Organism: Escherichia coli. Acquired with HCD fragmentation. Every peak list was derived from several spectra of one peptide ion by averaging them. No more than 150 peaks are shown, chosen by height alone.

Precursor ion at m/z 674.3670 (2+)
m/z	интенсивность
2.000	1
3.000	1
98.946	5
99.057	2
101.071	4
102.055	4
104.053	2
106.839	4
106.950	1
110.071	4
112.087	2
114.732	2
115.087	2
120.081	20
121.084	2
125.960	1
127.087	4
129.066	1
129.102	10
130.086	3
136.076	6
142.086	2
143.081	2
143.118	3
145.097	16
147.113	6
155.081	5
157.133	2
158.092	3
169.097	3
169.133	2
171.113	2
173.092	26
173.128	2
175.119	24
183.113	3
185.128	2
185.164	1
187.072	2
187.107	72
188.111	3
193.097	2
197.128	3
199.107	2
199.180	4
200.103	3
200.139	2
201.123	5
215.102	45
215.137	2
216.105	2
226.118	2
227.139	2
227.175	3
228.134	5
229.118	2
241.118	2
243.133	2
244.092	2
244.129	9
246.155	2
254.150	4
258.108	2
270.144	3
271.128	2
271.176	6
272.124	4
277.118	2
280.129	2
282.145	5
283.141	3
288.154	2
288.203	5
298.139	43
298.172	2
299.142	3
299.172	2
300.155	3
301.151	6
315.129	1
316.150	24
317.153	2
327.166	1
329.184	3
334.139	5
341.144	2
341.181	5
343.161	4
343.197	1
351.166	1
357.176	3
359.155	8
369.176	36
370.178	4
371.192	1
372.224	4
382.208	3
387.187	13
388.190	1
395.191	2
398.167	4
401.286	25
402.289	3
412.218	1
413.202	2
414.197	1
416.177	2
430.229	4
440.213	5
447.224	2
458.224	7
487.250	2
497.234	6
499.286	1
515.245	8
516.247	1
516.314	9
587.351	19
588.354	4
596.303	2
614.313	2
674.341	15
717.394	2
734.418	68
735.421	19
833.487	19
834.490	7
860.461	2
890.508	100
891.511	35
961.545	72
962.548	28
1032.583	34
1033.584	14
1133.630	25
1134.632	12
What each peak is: 175.119 [y1 +R], 288.203 [y2 +L], 401.286 [y3 +L], 516.314 [y4 +D], 587.351 [y5 +A], 734.418 [y6 +F], 833.487 [y7 +V], 890.508 [y8 +G], 961.545 [y9 +A], 1032.583 [y10 +A], 1133.630 [y11 +T], 215.102 [b2 +DV], 316.150 [b3 +T], 387.187 [b4 +A], 458.224 [b5 +A], 515.245 [b6 +G], 614.313 [b7 +V], 158.092 [y1-NH3], 271.176 [y2-NH3], 499.286 [y4-NH3], 717.394 [y6-NH3], 298.139 [b3-H2O], 369.176 [b4-H2O], 440.213 [b5-H2O], 497.234 [b6-H2O], 596.303 [b7-H2O], 187.107 [a2], 288.154 [a3], 430.229 [a5], 487.250 [a6], 101.071 [internal AG-CO], 115.087 [internal AA-CO], 129.066 [internal AG], 143.081 [internal AA], 145.097 [internal TA-CO], 155.081 [internal TA-H2O], 173.092 [internal TA], 173.128 [internal VT-CO], 183.113 [internal VT-H2O], 187.072 [internal AD], 199.180 [internal LL-CO], 200.103 [internal AAG], 201.123 [internal VT], 226.118 [internal TAA-H2O], 227.175 [internal LL], 228.134 [internal AGV], 229.118 [internal DL], 244.129 [internal TAA], 299.172 [internal AAGV], 300.155 [internal ADL], 301.151 [internal TAAG], 334.139 [internal FAD], 343.197 [internal VTAA], 447.224 [internal FADL], 112.087 [immonium R-NH3], 120.081 [immonium F], 121.084 [immonium F iso1], 188.111 [a2 iso1], 216.105 [b2 iso1], 299.142 [b3-H2O iso1], 317.153 [b3 iso1], 370.178 [b4-H2O iso1], 388.190 [b4 iso1], 402.289 [y3 iso1], 516.247 [b6 iso1], 588.354 [y5 iso1], 735.421 [y6 iso1], 834.490 [y7 iso1], 891.511 [y8 iso1], 962.548 [y9 iso1], 1033.584 [y10 iso1], 1134.632 [y11 iso1]
ID: DVTAAGVFADLLR
P(correct): 0.99
Close rivals: none
Modified residues: none
Chemical formula: C60H98N16O19
Intensity explained: 84%
Bond coverage: 11 of 12
Order taken from the database: D1-V2